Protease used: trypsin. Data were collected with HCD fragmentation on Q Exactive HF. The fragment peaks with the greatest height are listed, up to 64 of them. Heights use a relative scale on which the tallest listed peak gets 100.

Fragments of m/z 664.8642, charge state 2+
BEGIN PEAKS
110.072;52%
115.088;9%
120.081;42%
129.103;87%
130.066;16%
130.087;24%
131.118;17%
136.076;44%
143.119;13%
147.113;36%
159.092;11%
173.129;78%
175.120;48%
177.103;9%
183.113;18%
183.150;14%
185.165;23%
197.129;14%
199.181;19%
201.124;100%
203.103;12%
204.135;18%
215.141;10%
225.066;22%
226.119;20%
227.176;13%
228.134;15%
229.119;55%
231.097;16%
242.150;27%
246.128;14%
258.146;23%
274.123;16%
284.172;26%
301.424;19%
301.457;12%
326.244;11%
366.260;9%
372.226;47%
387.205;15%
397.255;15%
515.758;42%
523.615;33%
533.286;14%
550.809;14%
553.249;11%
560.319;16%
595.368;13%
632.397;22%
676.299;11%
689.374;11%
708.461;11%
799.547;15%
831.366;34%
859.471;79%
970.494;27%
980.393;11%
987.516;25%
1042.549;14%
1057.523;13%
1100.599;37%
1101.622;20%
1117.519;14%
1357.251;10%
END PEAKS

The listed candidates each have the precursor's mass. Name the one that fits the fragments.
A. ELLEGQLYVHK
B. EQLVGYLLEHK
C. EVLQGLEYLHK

C, EVLQGLEYLHK. Ion matches (b and y): 2 for A, 3 for B and 9 for C.

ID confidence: 99%
Assignments: y1 (147.113), y2 (284.172), y3 (397.255), y4 (560.319), y7 (859.471), y8 (987.516), y9 (1100.599), y9 2+ (550.809), b2 (229.119), y1-H2O (129.103), y1-NH3 (130.087), y8-NH3 (970.494), a2 (201.124), immonium H (110.072), immonium Y (136.076)